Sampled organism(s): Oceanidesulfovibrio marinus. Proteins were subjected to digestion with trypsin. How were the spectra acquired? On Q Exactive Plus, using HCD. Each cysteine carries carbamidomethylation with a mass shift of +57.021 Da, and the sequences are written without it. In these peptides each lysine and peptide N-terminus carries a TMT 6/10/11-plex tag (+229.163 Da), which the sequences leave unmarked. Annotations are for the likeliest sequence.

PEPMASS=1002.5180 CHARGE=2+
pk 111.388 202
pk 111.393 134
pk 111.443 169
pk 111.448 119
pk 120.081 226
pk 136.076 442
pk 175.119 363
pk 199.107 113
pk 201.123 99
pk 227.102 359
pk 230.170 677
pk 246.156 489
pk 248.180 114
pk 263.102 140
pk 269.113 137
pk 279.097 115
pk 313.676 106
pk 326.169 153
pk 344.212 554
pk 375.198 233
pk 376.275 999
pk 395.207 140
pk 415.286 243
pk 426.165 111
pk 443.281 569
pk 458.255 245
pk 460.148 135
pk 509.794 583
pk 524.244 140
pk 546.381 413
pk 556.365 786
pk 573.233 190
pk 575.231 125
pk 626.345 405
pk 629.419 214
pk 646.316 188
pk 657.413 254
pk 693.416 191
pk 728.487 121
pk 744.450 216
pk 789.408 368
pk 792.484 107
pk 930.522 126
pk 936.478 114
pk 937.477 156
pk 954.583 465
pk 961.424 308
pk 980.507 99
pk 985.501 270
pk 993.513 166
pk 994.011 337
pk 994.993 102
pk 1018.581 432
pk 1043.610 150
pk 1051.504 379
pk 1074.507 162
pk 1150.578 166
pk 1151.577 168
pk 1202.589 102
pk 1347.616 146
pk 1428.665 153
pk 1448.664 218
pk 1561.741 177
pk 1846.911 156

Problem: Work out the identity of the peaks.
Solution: b3 at 556.365 | intact tag at 230.170 | b2 at 443.281 | b1 at 344.212 | y2 at 246.156 | y1 at 175.119 | precursor-H2O++ 13C at 994.011 | y9 at 961.424 | b4 at 657.413 | a2 at 415.286 | y3 at 375.198 | y13 at 1448.664 | b5 at 744.450 | a4 at 629.419 | y6 at 646.316 | y14 at 1561.741 | precursor-H2O++ at 993.513 | y10 at 1074.507 | b7 at 1043.610 | y12 at 1347.616 | b6 at 930.522

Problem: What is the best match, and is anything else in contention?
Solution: {"NVLTSWLGEEAAEEAR": "high, 99%"}

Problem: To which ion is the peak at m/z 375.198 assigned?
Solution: The peak at m/z 375.198 is assigned to y3, which represents the last 3 residues (EAR), charge 1+.

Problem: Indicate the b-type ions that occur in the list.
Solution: b1, b2, b3, b4, b5, b6 and b7.